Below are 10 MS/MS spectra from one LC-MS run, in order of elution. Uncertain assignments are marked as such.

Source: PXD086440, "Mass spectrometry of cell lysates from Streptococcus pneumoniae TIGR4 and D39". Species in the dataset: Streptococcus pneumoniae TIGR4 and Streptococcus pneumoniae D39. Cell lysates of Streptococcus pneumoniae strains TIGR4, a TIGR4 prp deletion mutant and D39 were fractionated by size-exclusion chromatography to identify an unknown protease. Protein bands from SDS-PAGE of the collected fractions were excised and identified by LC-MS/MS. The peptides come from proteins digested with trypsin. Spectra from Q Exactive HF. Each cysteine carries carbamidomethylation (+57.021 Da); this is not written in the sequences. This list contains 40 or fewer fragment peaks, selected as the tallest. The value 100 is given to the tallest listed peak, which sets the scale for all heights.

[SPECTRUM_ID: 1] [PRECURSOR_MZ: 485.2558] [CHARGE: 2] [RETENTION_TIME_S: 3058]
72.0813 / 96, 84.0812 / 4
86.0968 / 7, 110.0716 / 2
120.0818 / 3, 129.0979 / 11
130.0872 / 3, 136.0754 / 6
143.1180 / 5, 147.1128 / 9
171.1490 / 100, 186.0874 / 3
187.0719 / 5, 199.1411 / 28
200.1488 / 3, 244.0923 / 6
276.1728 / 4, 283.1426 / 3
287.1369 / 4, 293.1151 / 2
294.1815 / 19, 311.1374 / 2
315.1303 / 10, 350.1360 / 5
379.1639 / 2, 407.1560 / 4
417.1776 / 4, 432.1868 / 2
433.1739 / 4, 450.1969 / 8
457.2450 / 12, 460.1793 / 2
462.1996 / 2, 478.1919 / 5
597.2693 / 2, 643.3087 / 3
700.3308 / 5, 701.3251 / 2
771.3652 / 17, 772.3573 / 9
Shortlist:
#1 VVAGGEYFK | 99%
Bond coverage: 6 of 8
Order not fixed by the main ion series: G5-E6
Matched peaks: imm. V at 72.0813 | imm. K-NH3 at 84.0812 | imm. F at 120.0818 | y_1-NH3 at 130.0872 | imm. Y at 136.0754 | y_1 at 147.1128 | a_2 at 171.1490 | AGG internal at 186.0874 | GE internal at 187.0719 | b_2 at 199.1411 | GGE internal at 244.0923 | y_2-H2O at 276.1728 | YF-CO internal at 283.1426 | EY internal at 293.1151 | y_2 at 294.1815 | YF internal at 311.1374 | AGGE internal at 315.1303 | GEY internal at 350.1360 | GGEY internal at 407.1560 | y_3 at 457.2450 | y_5 at 643.3087 | y_6 at 700.3308 | y_7 at 771.3652

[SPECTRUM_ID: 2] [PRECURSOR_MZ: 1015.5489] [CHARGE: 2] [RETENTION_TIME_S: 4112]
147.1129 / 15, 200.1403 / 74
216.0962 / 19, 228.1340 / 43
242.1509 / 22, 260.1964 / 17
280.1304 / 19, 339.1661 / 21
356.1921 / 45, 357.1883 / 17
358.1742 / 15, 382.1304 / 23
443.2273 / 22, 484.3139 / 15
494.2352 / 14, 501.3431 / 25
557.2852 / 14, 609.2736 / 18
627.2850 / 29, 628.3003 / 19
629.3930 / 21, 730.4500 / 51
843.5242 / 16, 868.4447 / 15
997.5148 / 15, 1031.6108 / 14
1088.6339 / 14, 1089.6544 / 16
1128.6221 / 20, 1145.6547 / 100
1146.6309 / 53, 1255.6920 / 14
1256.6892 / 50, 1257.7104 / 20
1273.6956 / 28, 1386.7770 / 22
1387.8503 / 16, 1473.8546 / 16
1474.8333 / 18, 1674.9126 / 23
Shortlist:
#1 NLQSNSLQGGSTLTQQLIK | 99%
Bond coverage: 15 of 18
Order not fixed by the main ion series: N1-L2, S11-T12, Q16-L17
Matched peaks: y_1 at 147.1129 | a_2 at 200.1403 | QS internal at 216.0962 | b_2 at 228.1340 | LQ internal at 242.1509 | y_2 at 260.1964 | b_3-NH3 at 339.1661 | b_3 at 356.1921 | TQQ internal at 358.1742 | b_4 at 443.2273 | y_4-NH3 at 484.3139 | y_4 at 501.3431 | b_6-NH3 at 627.2850 | y_5 at 629.3930 | y_6 at 730.4500 | y_7 at 843.5242 | y_9 at 1031.6108 | y_10 at 1088.6339 | y_11-NH3 at 1128.6221 | y_11 at 1145.6547 | y_12-H2O at 1255.6920 | y_12-NH3 at 1256.6892 | y_12 at 1273.6956 | y_13 at 1386.7770 | y_14 at 1473.8546 | y_16 at 1674.9126

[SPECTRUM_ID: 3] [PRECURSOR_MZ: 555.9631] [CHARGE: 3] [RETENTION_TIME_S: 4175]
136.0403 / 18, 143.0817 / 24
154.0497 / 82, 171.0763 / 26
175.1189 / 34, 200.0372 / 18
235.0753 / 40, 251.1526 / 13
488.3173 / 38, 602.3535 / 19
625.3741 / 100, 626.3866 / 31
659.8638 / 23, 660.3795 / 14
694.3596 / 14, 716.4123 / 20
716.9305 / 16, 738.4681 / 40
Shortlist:
#1 SM[Oxidation]LDLTNHIHSLLR | 99%
Bond coverage: 7 of 13
Order not fixed by the main ion series: S1-M2, L5-H8, S11-L13
Matched peaks: b_2-CH4SO at 171.0763 | y_1 at 175.1189 | b_2 at 235.0753 | HI internal at 251.1526 | y_4 at 488.3173 | y_10^2+ at 602.3535 | y_5 at 625.3741 | y_11^2+ at 659.8638 | y_12^2+ at 716.4123 | y_6 at 738.4681

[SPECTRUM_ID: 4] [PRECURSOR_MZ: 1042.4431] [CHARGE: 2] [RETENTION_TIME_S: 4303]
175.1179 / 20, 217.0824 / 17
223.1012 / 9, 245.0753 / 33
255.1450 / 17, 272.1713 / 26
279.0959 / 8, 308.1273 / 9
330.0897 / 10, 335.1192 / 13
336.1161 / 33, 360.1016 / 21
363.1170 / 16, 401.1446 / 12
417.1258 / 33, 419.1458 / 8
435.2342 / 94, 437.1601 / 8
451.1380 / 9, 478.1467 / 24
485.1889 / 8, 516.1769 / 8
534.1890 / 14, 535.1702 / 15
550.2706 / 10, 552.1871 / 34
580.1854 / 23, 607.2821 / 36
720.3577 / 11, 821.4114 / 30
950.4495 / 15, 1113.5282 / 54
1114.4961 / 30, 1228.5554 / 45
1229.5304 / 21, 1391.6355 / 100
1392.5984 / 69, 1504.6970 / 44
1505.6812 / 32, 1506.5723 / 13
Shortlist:
#1 DEDGYIYDYETIGDYPR | 99%
Bond coverage: 15 of 16
Order not fixed by the main ion series: D1-E2
Matched peaks: y_1 at 175.1179 | a_2 at 217.0824 | b_2 at 245.0753 | y_2-NH3 at 255.1450 | y_2 at 272.1713 | YD internal at 279.0959 | DGY internal at 336.1161 | b_3 at 360.1016 | b_4 at 417.1258 | y_3 at 435.2342 | y_4 at 550.2706 | b_5 at 580.1854 | y_5 at 607.2821 | y_6 at 720.3577 | y_7 at 821.4114 | y_8 at 950.4495 | y_9 at 1113.5282 | y_10 at 1228.5554 | y_11 at 1391.6355 | y_12 at 1504.6970

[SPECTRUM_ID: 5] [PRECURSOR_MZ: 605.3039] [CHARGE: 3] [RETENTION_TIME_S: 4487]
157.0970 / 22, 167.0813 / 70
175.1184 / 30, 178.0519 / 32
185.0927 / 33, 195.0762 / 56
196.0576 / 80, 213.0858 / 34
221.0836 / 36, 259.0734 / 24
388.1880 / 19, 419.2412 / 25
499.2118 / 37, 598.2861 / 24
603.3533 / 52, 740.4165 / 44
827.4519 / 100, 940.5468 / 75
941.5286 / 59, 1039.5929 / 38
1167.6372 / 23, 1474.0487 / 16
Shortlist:
#1 EM[Oxidation]PSDAQVISHALMLR | 90%
Bond coverage: 8 of 15
Order not fixed by the main ion series: E1-A6, A12-L13, M14-L15
Matched peaks: PS-CO internal at 157.0970 | PS-H2O internal at 167.0813 | y_1 at 175.1184 | PS internal at 185.0927 | b_2-CH4SO at 213.0858 | b_2-H2O at 259.0734 | y_3 at 419.2412 | PSDAQ internal at 499.2118 | y_5 at 603.3533 | y_6 at 740.4165 | y_7 at 827.4519 | y_8 at 940.5468 | y_9 at 1039.5929 | y_10 at 1167.6372

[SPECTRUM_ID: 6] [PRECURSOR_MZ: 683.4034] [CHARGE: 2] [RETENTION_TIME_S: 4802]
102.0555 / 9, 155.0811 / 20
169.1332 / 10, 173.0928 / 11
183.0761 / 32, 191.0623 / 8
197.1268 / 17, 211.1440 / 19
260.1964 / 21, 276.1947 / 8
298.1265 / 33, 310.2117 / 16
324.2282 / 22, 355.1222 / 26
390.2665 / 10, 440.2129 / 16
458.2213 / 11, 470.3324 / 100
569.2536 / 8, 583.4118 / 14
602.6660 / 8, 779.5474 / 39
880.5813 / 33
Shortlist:
#1 EADGITPVLPLLK | 90%
Bond coverage: 5 of 12
Order not fixed by the main ion series: E1-I5, P7-V8, P10-L11, L12-K13
Matched peaks: a_1 at 102.0555 | PV-CO internal at 169.1332 | a_2 at 173.0928 | b_2-H2O at 183.0761 | PV internal at 197.1268 | LP internal at 211.1440 | y_2 at 260.1964 | PVL internal at 310.2117 | LPL internal at 324.2282 | b_4-H2O at 355.1222 | y_7^2+ at 390.2665 | y_4 at 470.3324 | b_6-H2O at 569.2536 | y_5 at 583.4118 | y_7 at 779.5474 | y_8 at 880.5813

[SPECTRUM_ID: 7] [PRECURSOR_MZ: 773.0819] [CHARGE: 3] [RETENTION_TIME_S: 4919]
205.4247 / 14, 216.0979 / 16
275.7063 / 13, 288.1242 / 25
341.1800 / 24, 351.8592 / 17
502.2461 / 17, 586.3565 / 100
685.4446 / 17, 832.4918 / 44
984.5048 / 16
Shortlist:
#1 TGELTPDSLGTVTNVFVPGSVVK | 60%
Matched peaks: TN internal at 216.0979 | b_3 at 288.1242 | VPGS internal at 341.1800 | b_5 at 502.2461 | y_6 at 586.3565 | y_8 at 832.4918

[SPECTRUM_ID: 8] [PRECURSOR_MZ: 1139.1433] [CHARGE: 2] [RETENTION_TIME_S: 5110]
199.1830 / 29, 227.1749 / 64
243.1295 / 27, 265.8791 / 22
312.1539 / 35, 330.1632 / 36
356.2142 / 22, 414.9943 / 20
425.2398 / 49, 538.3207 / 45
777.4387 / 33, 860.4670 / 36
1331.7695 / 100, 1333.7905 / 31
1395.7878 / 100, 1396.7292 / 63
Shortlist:
#1 IILESINVPEPVIQLM[Oxidation]VEPK | 60%
Matched peaks: a_2 at 199.1830 | b_2 at 227.1749 | LES-H2O internal at 312.1539 | LES internal at 330.1632 | b_5-H2O at 538.3207 | y_7 at 860.4670

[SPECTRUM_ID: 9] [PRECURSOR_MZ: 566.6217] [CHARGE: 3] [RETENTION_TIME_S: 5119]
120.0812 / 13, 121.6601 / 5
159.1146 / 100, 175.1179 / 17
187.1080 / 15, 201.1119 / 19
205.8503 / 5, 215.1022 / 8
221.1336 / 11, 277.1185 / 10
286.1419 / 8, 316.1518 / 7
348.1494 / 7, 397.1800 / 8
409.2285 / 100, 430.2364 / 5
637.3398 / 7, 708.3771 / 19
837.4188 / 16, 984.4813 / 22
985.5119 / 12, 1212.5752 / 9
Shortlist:
#1 SVEAVDIFEALDPHR | 99%
Bond coverage: 8 of 14
Order not fixed by the main ion series: S1-V2, A4-I7, L11-D12, P13-H14
Matched peaks: imm. F at 120.0812 | a_2 at 159.1146 | y_1 at 175.1179 | b_2 at 187.1080 | VD internal at 215.1022 | FE internal at 277.1185 | b_3 at 316.1518 | y_3 at 409.2285 | y_5 at 637.3398 | y_6 at 708.3771 | y_7 at 837.4188 | y_8 at 984.4813

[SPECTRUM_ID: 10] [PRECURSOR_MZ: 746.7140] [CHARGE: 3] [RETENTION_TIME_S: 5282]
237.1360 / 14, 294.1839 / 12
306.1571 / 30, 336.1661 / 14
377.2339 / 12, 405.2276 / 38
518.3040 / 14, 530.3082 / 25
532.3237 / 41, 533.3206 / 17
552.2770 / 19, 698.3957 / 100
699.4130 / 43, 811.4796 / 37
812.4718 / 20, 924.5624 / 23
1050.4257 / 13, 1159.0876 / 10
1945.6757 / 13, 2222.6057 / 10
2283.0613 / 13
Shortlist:
#1 AALGGDM[Oxidation]SFDSFVILPAHVFK | 90%
Bond coverage: 5 of 20
Order not fixed by the main ion series: A1-V13, P16-A17, H18-V19, F20-K21
Matched peaks: HV internal at 237.1360 | y_2 at 294.1839 | PAH internal at 306.1571 | y_4 at 530.3082 | y_6 at 698.3957 | y_7 at 811.4796 | y_8 at 924.5624 | b_11-H2O at 1050.4257